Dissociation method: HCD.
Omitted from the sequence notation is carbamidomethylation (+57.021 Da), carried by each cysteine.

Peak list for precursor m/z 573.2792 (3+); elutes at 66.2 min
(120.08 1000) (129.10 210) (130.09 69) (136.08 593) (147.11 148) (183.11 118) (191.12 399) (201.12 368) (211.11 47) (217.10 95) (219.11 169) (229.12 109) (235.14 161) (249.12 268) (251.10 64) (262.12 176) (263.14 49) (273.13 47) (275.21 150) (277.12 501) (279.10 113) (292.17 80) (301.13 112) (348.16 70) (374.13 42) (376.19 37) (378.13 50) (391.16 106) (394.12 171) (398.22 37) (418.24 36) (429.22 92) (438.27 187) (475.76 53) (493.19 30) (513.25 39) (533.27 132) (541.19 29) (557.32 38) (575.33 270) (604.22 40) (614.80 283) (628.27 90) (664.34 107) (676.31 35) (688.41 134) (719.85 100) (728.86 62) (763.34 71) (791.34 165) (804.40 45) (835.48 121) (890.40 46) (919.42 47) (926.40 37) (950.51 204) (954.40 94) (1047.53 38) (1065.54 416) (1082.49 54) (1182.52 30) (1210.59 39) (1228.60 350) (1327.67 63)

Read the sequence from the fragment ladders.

A neutral mass of 1716.816 Da follows from the precursor at m/z 573.2792 with charge 3+.

y series, C-terminal end first, starting from the mass of water plus a proton (19.018):
y1 147.11: +128.09 = K
y2 275.21: +128.10 = K
y3 438.27: +163.06 = Y
y4 575.33: +137.06 = H
y5 688.41: +113.08 = L/I
y6 835.48: +147.07 = F
y7 950.51: +115.03 = D
y8 1065.54: +115.03 = D
y9 1228.60: +163.06 = Y
y10 1327.67: +99.07 = V
The whole peptide (MH+) lies 390.15 above the last y ion, matching an unassigned stretch

From a start of one proton (1.007), the b ions read from the N-terminal end:
b2 262.12: +261.11 = a mass that would fit F + N
b3 391.16: +129.04 = E

These singly charged ions give only part of the sequence: {261.11}EVYDDFLHYKK. Read L as L or I.

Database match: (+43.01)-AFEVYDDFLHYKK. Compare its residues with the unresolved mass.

261.11 Da is (+43.01)-AF, whose residues add up to 261.111.
Its calculated mass is 1716.815 Da, and the precursor gives 1716.816.

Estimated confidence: 0.99
Fragment ions:
- immonium F, 120.08
- immonium Y, 136.08
- FE internal, 277.12
- y8+, 1065.54
- EV-CO internal, 201.12
- y9+, 1228.60
- y9++, 614.80
- y4+, 575.33
- FE-CO internal, 249.12
- y1-H2O+, 129.10
- y7+, 950.51
- y3+, 438.27
- b2+, 262.12
- YDD internal, 394.12
- VY-CO internal, 235.14
- y2+, 275.21
- y1+, 147.11
- y5+, 688.41
- y8++, 533.27
- y6+, 835.48
- YD internal, 279.10
- HY internal, 301.13
- EV internal, 229.12
- y10++, 664.34
- b3+, 391.16
- y11-H2O++, 719.85
- HYK internal, 429.22
- YK internal, 292.17
- y1-NH3+, 130.09
- YD-CO internal, 251.10
- y10+, 1327.67
- y11++, 728.86
- y7++, 475.76
- DDF internal, 378.13
- VY internal, 263.14
- EV-H2O internal, 211.11
- HY-CO internal, 273.13
- y9-H2O+, 1210.59
- DFLH internal, 513.25
- y8-H2O+, 1047.53
- y4-H2O+, 557.32
- FLH internal, 398.22
- FEV internal, 376.19
- y6++, 418.24
- VYDD internal, 493.19
- YDDF internal, 541.19